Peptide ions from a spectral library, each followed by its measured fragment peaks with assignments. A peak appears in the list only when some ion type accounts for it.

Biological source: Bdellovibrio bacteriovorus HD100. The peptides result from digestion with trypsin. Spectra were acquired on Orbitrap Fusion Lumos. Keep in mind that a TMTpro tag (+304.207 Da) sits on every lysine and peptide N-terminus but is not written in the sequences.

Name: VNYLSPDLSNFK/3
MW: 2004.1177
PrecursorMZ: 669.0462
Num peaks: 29
136.075 14 Imm-Y
201.123 5 int. LS
213.087 48 int. PD
298.175 6 int. LSP
300.119 18 int. SPD
305.214 11 cleaved tag
326.170 17 int. PDL
376.288 6 a1
404.282 25 b1
413.202 12 int. LSPD
451.319 80 y1
518.325 57 b2
598.388 50 y2
653.393 23 a3
681.388 100 b3
695.404 9 y3-NH3
712.431 32 y3
766.477 12 a4
782.436 14 y4-NH3
794.472 65 b4
799.462 42 y4
853.509 9 a5
863.494 17 b5-H2O
881.504 72 b5
912.544 7 y5
1010.547 5 y6-NH3
1027.574 5 y6
1093.583 20 b7
1124.625 6 y7
Match confidence: very high, 99%

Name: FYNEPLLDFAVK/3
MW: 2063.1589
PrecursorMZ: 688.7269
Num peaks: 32
120.080 12 Imm-F
183.149 10 int. PL-CO
211.144 9 int. PL
219.112 2 int. FA
229.118 3 int. LD
235.107 5 int. DF-CO
244.092 3 int. NE
263.102 4 int. DF
305.214 4 cleaved tag
324.227 3 int. PLL
334.138 3 int. DFA
376.186 2 int. LDF
439.254 30 int. PLLD
451.319 64 y1
452.282 19 b1
550.388 49 y2
587.351 2 a2
615.345 18 b2
621.425 28 y3
701.394 2 a3
729.388 27 b3
768.492 11 y4
830.435 10 a4
841.405 4 b4-NH3
858.430 100 b4
883.520 13 y5
955.485 3 b5
996.604 3 y6
1040.571 3 a6
1051.542 3 b6-NH3
1068.566 15 b6
1296.676 6 b8
Match confidence: very high, 99%

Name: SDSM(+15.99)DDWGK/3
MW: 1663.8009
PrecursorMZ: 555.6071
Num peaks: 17
159.091 47 Imm-W
263.069 3 int. M(+15.99)D
305.215 5 cleaved tag
339.199 14 y3-NH3 2+
392.246 8 b1
451.319 21 y1
507.272 27 b2
508.340 100 y2
576.293 24 b3-H2O
594.304 26 b3
677.337 3 b4-CH4SO
694.419 15 y3
741.336 5 b4
792.367 7 b5-CH4SO
856.367 5 b5
907.393 22 b6-CH4SO
971.393 18 b6
Match confidence: very high, 99%

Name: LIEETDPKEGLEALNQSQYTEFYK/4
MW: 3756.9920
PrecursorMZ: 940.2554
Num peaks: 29
216.097 7 int. QS
243.109 11 int. NQ
305.215 8 cleaved tag
418.298 24 b1
451.320 84 y1
531.382 20 b2
614.383 100 y2
659.407 9 int. PKE
660.424 18 b3
761.451 66 y3
767.952 29 b8 2+
789.470 15 b4
832.473 29 b9 2+
832.975 34 b9 2+ M+1
860.982 23 b10 2+
890.497 39 y4
917.528 25 b11 2+
982.047 49 b12 2+
982.546 67 b12 2+ M+1
991.540 32 y5
1005.541 75 b6
1017.566 49 b13 2+
1074.109 37 b14 2+
1131.127 15 b15 2+
1131.628 26 b15 2+ M+1
1154.606 17 y6
1195.156 7 b16 2+
1195.662 16 b16 2+ M+1
1238.671 7 b17 2+
Match confidence: very high, 99%